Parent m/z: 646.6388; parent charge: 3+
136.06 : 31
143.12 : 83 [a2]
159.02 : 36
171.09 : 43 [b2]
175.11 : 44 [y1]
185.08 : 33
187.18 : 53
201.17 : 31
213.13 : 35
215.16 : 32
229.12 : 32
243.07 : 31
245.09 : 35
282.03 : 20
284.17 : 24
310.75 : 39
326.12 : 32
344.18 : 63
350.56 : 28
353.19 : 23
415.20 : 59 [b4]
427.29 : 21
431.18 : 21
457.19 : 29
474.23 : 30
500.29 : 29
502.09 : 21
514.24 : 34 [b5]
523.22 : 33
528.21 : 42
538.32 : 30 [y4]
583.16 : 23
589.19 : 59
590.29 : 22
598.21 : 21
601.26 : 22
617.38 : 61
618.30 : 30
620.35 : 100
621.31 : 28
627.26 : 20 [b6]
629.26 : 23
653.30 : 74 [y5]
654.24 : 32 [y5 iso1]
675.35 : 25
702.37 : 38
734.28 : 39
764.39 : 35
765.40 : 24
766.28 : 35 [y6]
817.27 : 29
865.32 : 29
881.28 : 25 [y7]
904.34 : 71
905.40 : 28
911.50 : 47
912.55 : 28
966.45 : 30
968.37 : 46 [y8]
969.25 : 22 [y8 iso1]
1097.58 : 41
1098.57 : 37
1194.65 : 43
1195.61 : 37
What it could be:
1) AVEDVLETLSDIDEM(ox)SR - very high
PTMs: oxidation on M15; Elemental formula: C79H132N20O34S; Theoretical neutral mass: 1936.8936 Da; Source protein: Integrator complex subunit 1 (Ints1, Q6P4S8); Order not shown by the fragments: A1-V2, E3-D4, E7-L9, E14-S16

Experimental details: Sample from Mus musculus. The mass spectrometer used for acquisition was Orbitrap Fusion Lumos. Fragment tolerance: 0.5 m/z.